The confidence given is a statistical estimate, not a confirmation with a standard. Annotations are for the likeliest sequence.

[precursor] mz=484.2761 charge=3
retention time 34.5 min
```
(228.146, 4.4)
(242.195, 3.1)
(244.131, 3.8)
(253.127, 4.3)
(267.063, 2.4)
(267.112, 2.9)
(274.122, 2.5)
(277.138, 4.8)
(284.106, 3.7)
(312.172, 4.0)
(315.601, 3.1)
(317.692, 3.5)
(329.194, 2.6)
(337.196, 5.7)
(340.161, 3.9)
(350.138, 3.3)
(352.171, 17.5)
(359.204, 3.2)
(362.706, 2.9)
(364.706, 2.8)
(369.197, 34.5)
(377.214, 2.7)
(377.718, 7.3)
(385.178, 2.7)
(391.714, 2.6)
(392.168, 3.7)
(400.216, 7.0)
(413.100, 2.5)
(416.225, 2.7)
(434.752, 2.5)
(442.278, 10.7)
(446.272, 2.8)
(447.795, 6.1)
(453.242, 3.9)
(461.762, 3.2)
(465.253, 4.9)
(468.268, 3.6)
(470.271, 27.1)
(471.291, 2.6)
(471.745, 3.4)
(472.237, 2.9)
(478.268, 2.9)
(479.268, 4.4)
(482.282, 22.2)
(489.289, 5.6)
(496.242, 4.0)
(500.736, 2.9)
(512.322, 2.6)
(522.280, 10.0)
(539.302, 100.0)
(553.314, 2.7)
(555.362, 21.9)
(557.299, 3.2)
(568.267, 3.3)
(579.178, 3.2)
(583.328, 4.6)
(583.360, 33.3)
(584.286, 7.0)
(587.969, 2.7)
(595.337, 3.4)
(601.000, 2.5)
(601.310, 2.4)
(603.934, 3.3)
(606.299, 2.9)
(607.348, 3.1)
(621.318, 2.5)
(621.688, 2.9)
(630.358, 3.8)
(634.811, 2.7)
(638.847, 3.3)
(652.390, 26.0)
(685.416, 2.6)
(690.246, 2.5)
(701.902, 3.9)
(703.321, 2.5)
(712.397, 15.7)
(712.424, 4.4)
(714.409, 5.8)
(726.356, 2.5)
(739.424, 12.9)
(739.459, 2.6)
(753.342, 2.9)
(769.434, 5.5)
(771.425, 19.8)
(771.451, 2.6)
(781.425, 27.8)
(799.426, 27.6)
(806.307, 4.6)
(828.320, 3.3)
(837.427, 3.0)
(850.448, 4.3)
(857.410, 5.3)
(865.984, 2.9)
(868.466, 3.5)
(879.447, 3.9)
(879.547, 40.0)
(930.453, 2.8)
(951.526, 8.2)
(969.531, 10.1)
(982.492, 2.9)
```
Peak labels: 228.146 b2; 312.172 y2; 329.194 a3; 340.161 b3-NH3; 352.171 y3-NH3; 369.197 y3; 391.714 b7-NH3²⁺; 400.216 b7²⁺; 442.278 a4; 453.242 b4-NH3; 465.253 y4-NH3; 470.271 b4; 478.268 prec-H2O³⁺; 482.282 y4; 522.280 y5-NH3; 539.302 y5; 555.362 a5; 583.360 b5; 638.847 b12²⁺; 652.390 y6; 712.397 b6; 739.424 y7; 781.425 b7-H2O; 799.426 b7; 850.448 y8-H2O; 868.466 y8; 951.526 b9-H2O; 969.531 b9
Best candidate: ARELLESLGLGHR (confidence 99%)
Calculated mass: 1449.8052 Da; Mass error: +0.9 ppm; Explained intensity: 60%; Bonds covered: 10 of 12; Source protein: Lipoprotein-releasing system ATP-binding protein LolD 2 (lolD2, Q9A6Z7); Protein positions: 126-138; Protein's organism: Caulobacter vibrioides; Observed mass: 1449.806 Da; Residues the ladder does not order: A1-R2, E3-L4

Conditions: The sample originates from Caulobacter vibrioides NA1000. Experimental condition: strain: NA1000; material: whole cells. Proteolysis: trypsin. Instrument = timsTOF Pro.